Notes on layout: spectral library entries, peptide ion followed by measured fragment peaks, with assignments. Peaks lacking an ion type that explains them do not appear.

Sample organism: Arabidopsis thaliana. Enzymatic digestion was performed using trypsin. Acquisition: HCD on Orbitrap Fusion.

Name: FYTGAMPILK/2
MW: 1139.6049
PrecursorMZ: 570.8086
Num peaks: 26
84.082 45 imm K-NH3
86.097 128 imm L/I
120.082 968 imm F
129.103 56 y1-H2O
130.088 69 y1-NH3
136.077 886 imm Y
147.114 86 y1
183.150 85 internal PI-CO
211.147 109 internal PI
230.116 61 internal TGA
242.188 41 y2-H2O
260.200 138 y2
265.122 41 internal YT
283.149 999 a2
311.144 175 b2
324.232 84 internal PIL
361.160 41 internal TGAM
412.189 55 b3
470.342 628 y4
488.278 119 y9-H2O^2+
561.809 67 precursor-H2O^2+
601.385 133 y5
672.423 113 y6
729.444 386 y7
830.494 843 y8
993.548 57 y9
Reliability: 99%

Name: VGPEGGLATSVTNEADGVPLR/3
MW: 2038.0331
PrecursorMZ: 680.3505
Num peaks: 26
129.102 52 a2
155.081 64 internal GP
175.119 305 y1
201.123 84 internal VT
216.098 239 internal TN
226.082 70 internal NE-H2O
227.103 114 internal PE
244.093 133 internal NE
284.124 111 internal GPE
345.140 140 internal TNE
368.230 271 y3-NH3
383.193 129 b4
385.257 999 y3
541.345 840 y5
610.320 129 b7
656.372 602 y6
727.410 623 y7
764.399 87 b9-H2O
851.419 126 b10-H2O
856.458 175 y8
869.436 117 b10
950.488 85 b11-H2O
970.505 220 y9
971.501 255 y9 isotope
1054.523 115 y10-NH3
1071.552 188 y10
Reliability: 99%

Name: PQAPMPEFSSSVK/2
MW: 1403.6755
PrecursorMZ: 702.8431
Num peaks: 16
120.080 36 imm F
129.102 40 y1-H2O
147.112 74 y1
172.107 44 internal QA-CO
198.123 175 a2
200.102 64 internal QA
226.119 999 b2
280.129 65 b3-NH3
297.156 635 b3
420.248 55 y4
507.277 93 y5
525.253 72 b5
654.346 134 y6
880.442 307 y8
1108.537 249 y10
1179.565 83 y11
Reliability: 99%

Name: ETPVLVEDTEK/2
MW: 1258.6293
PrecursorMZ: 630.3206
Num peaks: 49
102.055 12 a1
129.102 40 y1-H2O
130.086 22 y1-NH3
147.113 52 y1
169.133 541 internal PV-CO
185.165 43 internal VL-CO
197.128 343 internal PV
203.103 138 a2
213.087 77 b2-H2O
213.160 50 internal VL
231.097 81 b2
258.144 27 y2-H2O
276.155 31 y2
280.164 18 internal TPV-H2O
298.177 10 internal TPV
310.140 91 b3-H2O
310.212 152 internal PVL
311.135 20 y5^2+
328.113 17 internal EDT-H2O
342.203 10 internal LVE
344.147 11 internal VED
346.124 15 internal EDT
359.189 12 y3-H2O
377.203 108 y3
399.223 11 a4
409.208 141 b4-H2O
409.280 39 internal PVLV
427.219 13 b4
445.190 16 internal VEDT
457.227 19 internal LVED
475.168 12 internal EDTE
492.229 120 y4
506.269 15 y9-H2O^2+
515.276 471 y9^2+
522.290 33 b5-H2O
538.324 23 internal PVLVE
565.800 12 y10^2+
603.262 53 y5-H2O
621.271 307 y5
653.347 43 internal PVLVED
702.323 14 y6-H2O
720.339 523 y6
815.412 32 y7-H2O
833.423 999 y7
883.437 27 b8
914.480 12 y8-H2O
932.489 239 y8
1011.524 13 y9-H2O
1029.542 360 y9
Reliability: 99%

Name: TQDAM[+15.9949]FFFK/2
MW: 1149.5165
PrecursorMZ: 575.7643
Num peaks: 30
84.044 269 imm Q-NH3
84.081 115 imm K-NH3
101.071 54 imm Q
120.080 415 imm F
129.102 305 y1-H2O
130.086 246 y1-NH3
147.112 571 y1
202.120 65 a2
212.103 387 b2-H2O
213.088 61 b2-NH3
230.113 555 b2
276.169 83 y2-H2O
294.182 718 y2
327.130 95 b3-H2O
328.116 66 b3-NH3
334.107 271 internal DAM[+15.9949]
345.142 187 b3
366.150 74 internal AM[+15.9949]F
441.249 353 y3
442.181 51 internal M[+15.9949]FF
481.176 95 internal DAM[+15.9949]F
516.235 317 y8-H2O^2+
588.319 294 y4
671.358 137 y5-CH4SO
735.355 191 y5
742.391 232 y6-CH4SO
806.392 260 y6
857.420 978 y7-CH4SO
921.419 999 y7
1032.452 164 y8-NH3
Reliability: 99%